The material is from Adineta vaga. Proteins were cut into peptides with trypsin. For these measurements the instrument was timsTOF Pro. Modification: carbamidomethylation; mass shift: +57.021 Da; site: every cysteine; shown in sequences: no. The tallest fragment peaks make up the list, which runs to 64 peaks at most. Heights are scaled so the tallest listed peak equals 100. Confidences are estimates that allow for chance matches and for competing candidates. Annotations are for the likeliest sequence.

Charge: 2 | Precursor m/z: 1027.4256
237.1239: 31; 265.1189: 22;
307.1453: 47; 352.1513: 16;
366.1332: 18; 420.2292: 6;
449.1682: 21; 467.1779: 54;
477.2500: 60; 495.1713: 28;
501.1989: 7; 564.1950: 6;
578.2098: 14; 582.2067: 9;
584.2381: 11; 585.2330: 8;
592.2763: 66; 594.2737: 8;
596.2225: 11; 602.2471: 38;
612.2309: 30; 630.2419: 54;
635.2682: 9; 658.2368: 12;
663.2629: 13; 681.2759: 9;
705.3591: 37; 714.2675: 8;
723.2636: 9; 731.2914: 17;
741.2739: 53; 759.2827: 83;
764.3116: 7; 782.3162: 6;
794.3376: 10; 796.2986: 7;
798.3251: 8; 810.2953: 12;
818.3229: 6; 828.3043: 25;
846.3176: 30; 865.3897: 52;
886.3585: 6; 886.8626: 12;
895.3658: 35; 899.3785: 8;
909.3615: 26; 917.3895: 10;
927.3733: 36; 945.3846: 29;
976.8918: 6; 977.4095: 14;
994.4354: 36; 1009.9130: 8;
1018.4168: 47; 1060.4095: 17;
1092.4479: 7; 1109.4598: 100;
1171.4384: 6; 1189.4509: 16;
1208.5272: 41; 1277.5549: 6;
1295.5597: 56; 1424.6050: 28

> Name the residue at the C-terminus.
The residue is lysine (K).

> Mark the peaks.
307.15 (y2+); 420.23 (y3+); 477.25 (y4+); 592.28 (y5+); 705.36 (y6+); 865.39 (y7+); 994.44 (y8+); 1109.46 (y9+); 1208.53 (y10+); 1295.56 (y11+); 1424.61 (y12+); 794.34 (y13++); 895.37 (y15++); 976.89 (y16++); 265.12 (b2+); 352.15 (b3+); 467.18 (b4+); 630.24 (b5+); 759.28 (b6+); 846.32 (b7+); 945.38 (b8+); 1060.41 (b9+); 1189.45 (b10+); 977.41 (y8-NH3+); 1277.55 (y11-H2O+); 886.36 (y15-H2O++); 886.86 (y15-NH3++); 449.17 (b4-H2O+); 612.23 (b5-H2O+); 741.27 (b6-H2O+); 828.30 (b7-H2O+); 927.37 (b8-H2O+); 1171.44 (b10-H2O+); 237.12 (a2+); 602.25 (a5+); 731.29 (a6+); 818.32 (a7+); 917.39 (a8+); 1018.42 (p-H2O++); 495.17 (SDYE internal)

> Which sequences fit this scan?
TYSDYESVDECLDGICK (99%)

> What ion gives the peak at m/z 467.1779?
m/z 467.1779, ion b4+, the first 4 residues (TYSD), charge 1+.

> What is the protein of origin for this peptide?
Enhancer of rudimentary homolog (BJG266_LOCUS26720, A0A814VHE4, Adineta steineri), residues 18 to 34.

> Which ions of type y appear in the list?
y2, y3, y4, y5, y6, y7, y8, y9, y10, y11, y12, y13, y15 and y16.

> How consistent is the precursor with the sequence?
Error in ppm: +3.6 (calculated m/z 1027.4219).